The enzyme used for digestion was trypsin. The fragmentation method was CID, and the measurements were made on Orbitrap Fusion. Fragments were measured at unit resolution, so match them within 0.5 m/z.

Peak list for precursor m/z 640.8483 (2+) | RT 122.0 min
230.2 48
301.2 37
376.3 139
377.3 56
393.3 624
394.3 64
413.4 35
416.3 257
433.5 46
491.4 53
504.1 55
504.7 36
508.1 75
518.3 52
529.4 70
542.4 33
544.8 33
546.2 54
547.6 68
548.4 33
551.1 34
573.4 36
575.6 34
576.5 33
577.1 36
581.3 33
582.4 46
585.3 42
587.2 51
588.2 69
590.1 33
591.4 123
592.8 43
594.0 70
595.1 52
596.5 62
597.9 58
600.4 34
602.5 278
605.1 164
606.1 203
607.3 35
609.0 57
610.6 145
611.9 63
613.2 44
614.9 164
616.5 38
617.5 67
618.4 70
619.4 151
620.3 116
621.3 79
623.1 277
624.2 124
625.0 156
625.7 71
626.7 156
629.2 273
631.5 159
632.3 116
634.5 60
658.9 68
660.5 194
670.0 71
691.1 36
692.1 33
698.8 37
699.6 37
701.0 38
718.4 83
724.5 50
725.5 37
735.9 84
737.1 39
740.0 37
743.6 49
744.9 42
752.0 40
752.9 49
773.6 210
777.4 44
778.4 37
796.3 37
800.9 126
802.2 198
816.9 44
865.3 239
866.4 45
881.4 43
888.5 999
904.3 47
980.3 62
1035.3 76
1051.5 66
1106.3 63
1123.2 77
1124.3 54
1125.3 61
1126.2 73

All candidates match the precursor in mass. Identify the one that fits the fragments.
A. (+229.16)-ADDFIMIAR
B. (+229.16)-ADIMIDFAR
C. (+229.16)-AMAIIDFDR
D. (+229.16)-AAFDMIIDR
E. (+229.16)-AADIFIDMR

Candidate B: (+229.16)-ADIMIDFAR. b and y ions with a match: 7 for A, 16 for B, 5 for C, 4 for D and 4 for E.

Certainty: firm
Labelled peaks: 888.5 b6 | 393.3 y3 | 416.3 b2 | 773.6 b5 | 660.5 b4 | 376.3 y3-NH3 | 529.4 b3 | 394.3 y3 13C | 301.2 b1